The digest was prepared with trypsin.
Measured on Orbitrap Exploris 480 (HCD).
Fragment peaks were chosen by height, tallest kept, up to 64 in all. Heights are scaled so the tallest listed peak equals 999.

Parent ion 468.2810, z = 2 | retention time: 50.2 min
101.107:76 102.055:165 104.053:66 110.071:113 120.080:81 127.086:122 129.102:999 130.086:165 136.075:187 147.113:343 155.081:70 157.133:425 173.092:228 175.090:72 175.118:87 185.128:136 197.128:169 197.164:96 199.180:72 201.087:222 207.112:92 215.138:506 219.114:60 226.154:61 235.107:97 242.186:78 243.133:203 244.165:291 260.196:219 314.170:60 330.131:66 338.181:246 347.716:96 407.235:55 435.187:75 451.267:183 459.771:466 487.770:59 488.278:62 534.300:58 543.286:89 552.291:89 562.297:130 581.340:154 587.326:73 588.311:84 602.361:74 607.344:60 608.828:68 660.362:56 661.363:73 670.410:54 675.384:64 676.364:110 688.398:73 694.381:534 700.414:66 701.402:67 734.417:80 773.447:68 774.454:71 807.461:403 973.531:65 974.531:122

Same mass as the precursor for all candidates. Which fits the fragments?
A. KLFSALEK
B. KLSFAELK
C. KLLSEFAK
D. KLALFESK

B, i.e. KLSFAELK. b and y ions matched to peaks: 4 for A, 7 for B, 4 for C and 4 for D.

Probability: 95%
Fragment ions:
a1	101.107
imm(E)	102.055
imm(F)	120.080
y1-H2O	129.102
y1-NH3	130.086
y1	147.113
b2	242.186
y2	260.196
internal AEL	314.170
internal SFAE	435.187
p-NH3++	459.771
y5	607.344
b6	676.364
y6	694.381
y7	807.461